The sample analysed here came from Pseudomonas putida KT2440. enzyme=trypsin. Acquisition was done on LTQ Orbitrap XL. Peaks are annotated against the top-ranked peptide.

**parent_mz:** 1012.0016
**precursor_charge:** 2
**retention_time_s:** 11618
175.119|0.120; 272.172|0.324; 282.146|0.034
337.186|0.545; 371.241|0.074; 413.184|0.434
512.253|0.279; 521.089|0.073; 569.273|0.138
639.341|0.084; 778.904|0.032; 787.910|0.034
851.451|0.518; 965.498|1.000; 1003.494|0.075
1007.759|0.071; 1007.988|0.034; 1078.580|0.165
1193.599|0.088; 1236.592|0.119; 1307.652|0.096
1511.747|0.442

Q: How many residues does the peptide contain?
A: Peptide length = 19 residues.

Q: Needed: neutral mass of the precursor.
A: 2021.989 Da, the result of (m/z minus 1.00728) times 2.

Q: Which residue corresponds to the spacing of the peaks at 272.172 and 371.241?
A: A difference of 99.069 is observed; it matches valine (V), residue mass 99.068.

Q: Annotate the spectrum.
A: y1 = 175.119, y2 = 272.172, b3 = 282.146, y3 = 371.241, b4 = 413.184, b5 = 512.253, b6 = 569.273, y5 = 639.341, y9 = 965.498, p-NH3(2+) = 1003.494, y10 = 1078.580, y11 = 1193.599, y12 = 1307.652, y14 = 1511.747

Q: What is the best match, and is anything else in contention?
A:
  (-17.03)-QVAMVGFNDLPASAHMVPR 0.99

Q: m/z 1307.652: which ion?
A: The signal at m/z 1307.652 is annotated y12: the last 12 residues (NDLPASAHMVPR), charge 1+.